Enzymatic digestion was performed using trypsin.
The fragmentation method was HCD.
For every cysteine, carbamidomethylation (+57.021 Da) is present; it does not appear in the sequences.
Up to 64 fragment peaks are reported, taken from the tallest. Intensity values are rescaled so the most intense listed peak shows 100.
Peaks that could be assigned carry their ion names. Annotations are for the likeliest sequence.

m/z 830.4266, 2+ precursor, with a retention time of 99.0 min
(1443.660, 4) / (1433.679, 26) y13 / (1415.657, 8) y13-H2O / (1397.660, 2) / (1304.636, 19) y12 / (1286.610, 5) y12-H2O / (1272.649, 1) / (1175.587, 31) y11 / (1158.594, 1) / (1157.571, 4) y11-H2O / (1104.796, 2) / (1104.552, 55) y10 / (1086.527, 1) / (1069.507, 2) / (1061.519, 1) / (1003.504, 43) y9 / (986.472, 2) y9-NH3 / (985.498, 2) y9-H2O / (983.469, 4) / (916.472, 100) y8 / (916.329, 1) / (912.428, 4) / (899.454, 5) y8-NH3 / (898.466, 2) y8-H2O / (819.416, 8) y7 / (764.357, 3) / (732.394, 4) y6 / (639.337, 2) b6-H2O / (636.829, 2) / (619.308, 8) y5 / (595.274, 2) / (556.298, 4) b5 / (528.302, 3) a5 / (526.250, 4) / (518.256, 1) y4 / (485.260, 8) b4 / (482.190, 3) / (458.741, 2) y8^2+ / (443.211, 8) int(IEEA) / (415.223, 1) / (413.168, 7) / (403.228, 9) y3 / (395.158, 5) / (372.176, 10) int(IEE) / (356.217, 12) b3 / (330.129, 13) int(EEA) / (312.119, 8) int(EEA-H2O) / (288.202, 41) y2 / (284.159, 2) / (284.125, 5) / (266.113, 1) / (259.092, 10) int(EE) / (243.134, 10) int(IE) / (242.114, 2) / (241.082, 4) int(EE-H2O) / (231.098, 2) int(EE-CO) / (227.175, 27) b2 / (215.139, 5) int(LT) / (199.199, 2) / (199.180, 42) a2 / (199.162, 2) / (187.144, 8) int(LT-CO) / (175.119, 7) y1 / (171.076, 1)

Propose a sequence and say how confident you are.
IIEEATSPSLTDDLR [confident]

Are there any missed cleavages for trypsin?
No.